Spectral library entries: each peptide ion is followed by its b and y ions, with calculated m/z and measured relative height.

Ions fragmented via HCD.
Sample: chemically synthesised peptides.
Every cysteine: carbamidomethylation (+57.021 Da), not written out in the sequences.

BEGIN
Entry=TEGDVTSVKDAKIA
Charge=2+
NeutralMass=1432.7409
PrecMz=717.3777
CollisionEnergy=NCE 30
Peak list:
203.139[38.1] y_2
231.098[81.0] b_2
402.271[28.6] y_4
403.146[66.7] b_4
416.250[23.8] y_8++
502.214[14.3] b_5
602.333[42.8] y_12++
616.312[47.6] b_12++
645.393[19.0] y_6
672.854[100.0] b_13++
831.493[19.0] y_8
932.541[52.4] y_9
1032.484[23.8] b_10
1103.521[19.0] b_11
1203.658[38.1] y_12
1231.616[23.8] b_12
END

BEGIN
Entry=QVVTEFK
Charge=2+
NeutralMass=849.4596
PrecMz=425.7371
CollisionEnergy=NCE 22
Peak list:
147.113[9.0] y_1
228.134[13.0] b_2
262.639[1.0] y_4++
294.181[48.0] y_2
312.174[36.0] y_5++
327.203[3.0] b_3
423.224[22.0] y_3
524.271[100.0] y_4
623.340[82.0] y_5
704.361[1.0] b_6
722.408[6.0] y_6
END

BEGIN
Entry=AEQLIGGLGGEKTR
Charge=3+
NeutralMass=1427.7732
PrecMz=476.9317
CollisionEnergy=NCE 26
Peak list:
175.119[2.0] y_1
201.087[29.0] b_2
276.167[2.0] y_2
324.177[6.0] y_6++
329.146[25.0] b_3
380.719[4.0] y_7++
409.230[14.0] y_8++
437.741[100.0] y_9++
442.230[11.0] b_4
494.283[77.0] y_10++
533.304[2.0] y_4
550.825[55.0] y_11++
555.314[2.0] b_5
590.326[6.0] y_5
614.854[46.0] y_12++
647.347[21.0] y_6
679.375[4.0] y_13++
760.431[3.0] y_7
817.453[5.0] y_8
874.474[23.0] y_9
987.558[8.0] y_10
END

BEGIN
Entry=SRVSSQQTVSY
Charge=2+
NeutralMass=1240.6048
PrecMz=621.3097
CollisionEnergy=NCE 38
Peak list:
182.081[100.0] y_1
244.140[8.0] b_2
269.113[90.0] y_2
323.169[13.0] b_6++
343.209[8.0] b_3
368.182[2.0] y_3
387.199[8.0] b_7++
430.241[21.0] b_4
437.723[13.0] b_8++
487.257[3.0] b_9++
517.273[27.0] b_5
645.331[83.0] b_6
773.390[49.0] b_7
874.438[63.0] b_8
973.506[32.0] b_9
1060.538[6.0] b_10
END

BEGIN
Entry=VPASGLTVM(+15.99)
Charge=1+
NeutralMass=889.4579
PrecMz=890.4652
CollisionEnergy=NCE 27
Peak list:
166.053[25.3] y_1
197.128[11.0] b_2
265.122[25.3] y_2
268.166[6.6] b_3
355.198[11.0] b_4
366.169[25.3] y_3
412.219[17.6] b_5
479.253[11.0] y_4
525.303[86.8] b_6
536.275[12.1] y_5
623.307[22.0] y_6
626.351[100.0] b_7
694.344[8.8] y_7
725.419[96.7] b_8
791.397[57.1] y_8
END

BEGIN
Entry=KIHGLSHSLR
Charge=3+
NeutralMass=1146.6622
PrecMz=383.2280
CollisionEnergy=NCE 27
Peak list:
175.119[9.0] y_1
242.186[3.0] b_2
256.651[14.0] y_4++
275.179[1.0] b_5++
288.203[5.0] y_2
300.167[10.0] y_5++
318.695[1.0] b_6++
356.709[2.0] y_6++
375.235[35.0] y_3
379.245[2.0] b_3
385.219[18.0] y_7++
387.224[2.0] b_7++
453.749[100.0] y_8++
510.291[14.0] y_9++
512.294[11.0] y_4
549.351[1.0] b_5
599.326[18.0] y_5
636.383[2.0] b_6
712.410[9.0] y_6
769.432[36.0] y_7
END

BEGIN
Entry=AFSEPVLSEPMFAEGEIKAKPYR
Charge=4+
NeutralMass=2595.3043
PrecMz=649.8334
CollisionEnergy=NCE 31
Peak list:
175.119[6.0] y_1
219.113[22.0] b_2
306.145[9.0] b_3
381.735[3.0] y_6++
421.235[3.0] y_11+++
435.235[20.0] y_3
438.277[6.0] y_7++
531.309[11.0] y_9++
546.289[32.0] y_14+++
563.330[9.0] y_4
595.830[11.0] y_10++
618.314[3.0] y_16+++
631.349[33.0] y_11++
634.367[14.0] y_5
704.883[54.0] y_12++
721.382[19.0] y_19+++
744.393[6.0] b_7
762.462[10.0] y_6
770.403[25.0] y_13++
818.929[100.0] y_14++
883.451[11.0] y_15++
926.967[26.0] y_16++
983.509[28.0] y_17++
1033.043[3.0] y_18++
1081.569[4.0] y_19++
1190.653[7.0] y_10
1261.690[5.0] y_11
1408.758[7.0] y_12
END

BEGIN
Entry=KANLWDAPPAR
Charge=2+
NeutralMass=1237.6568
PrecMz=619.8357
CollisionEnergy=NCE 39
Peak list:
175.119[23.0] y_1
200.139[13.0] b_2
314.182[5.0] b_3
343.209[7.0] y_3
427.266[3.0] b_4
440.262[32.0] y_4
511.299[100.0] y_5
626.326[21.0] y_6
728.373[4.0] b_6
799.410[3.0] b_7
812.405[27.0] y_7
925.489[10.0] y_8
1039.532[11.0] y_9
1110.569[12.0] y_10
END